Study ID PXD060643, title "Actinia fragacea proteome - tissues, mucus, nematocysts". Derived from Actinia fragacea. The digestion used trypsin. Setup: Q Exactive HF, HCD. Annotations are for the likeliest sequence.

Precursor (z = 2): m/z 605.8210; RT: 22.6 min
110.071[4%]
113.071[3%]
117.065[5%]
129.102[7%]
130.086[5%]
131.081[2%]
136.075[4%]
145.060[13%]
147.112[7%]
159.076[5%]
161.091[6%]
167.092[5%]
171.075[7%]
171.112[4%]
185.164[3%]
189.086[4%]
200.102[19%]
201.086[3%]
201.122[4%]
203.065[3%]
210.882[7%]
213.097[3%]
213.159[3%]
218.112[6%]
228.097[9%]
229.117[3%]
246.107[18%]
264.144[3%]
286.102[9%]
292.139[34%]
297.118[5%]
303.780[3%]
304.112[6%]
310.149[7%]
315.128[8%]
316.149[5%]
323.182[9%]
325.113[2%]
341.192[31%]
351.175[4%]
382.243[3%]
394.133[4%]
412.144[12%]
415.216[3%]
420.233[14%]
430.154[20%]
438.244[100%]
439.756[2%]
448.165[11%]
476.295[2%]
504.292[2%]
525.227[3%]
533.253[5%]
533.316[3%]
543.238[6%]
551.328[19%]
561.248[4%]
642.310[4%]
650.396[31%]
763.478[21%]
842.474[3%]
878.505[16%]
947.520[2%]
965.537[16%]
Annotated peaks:
- y1+, 147.112
- y2+, 341.192
- y3+, 438.244
- y4+, 551.328
- y5+, 650.396
- y6+, 763.478
- y6++, 382.243
- y7+, 878.505
- y7++, 439.756
- y8+, 965.537
- b2+, 145.060
- b3+, 246.107
- b5+, 448.165
- b6+, 561.248
- y1-H2O+, 129.102
- y1-NH3+, 130.086
- y2-H2O+, 323.182
- y3-H2O+, 420.233
- y4-H2O+, 533.316
- y8-H2O+, 947.520
- b3-H2O+, 228.097
- b4-H2O+, 315.128
- b5-H2O+, 430.154
- b6-H2O+, 543.238
- b7-H2O+, 642.310
- a2+, 117.065
- a3+, 218.112
- a6+, 533.253
- internal-GT-CO, 131.081
- internal-GT, 159.076
- internal-TS-CO, 161.091
- internal-TS-H2O, 171.075
- internal-IV-CO, 185.164
- internal-TS, 189.086
- internal-DI-CO, 201.122
- internal-SD, 203.065
- internal-IV, 213.159
- internal-DI, 229.117
- internal-PH[Carbamidomethyl]-CO, 264.144
- internal-TSD-H2O, 286.102
- internal-PH[Carbamidomethyl], 292.139
- internal-TSD, 304.112
- internal-SDI, 316.149
- internal-SDIV, 415.216
- internal-VLPH[Carbamidomethyl], 504.292
- immonium H, 110.071
Best candidate: SGTSDIVLPH[Carbamidomethyl]K
Estimated probability: 90%
Alternative assignments: none close
Modified residues: carbamidomethylation on H10
Molecular formula: C52H87N15O18
Monoisotopic mass: 1209.6354 Da
Intensity explained: 85%
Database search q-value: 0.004
Precursor neutral mass: 1209.627 Da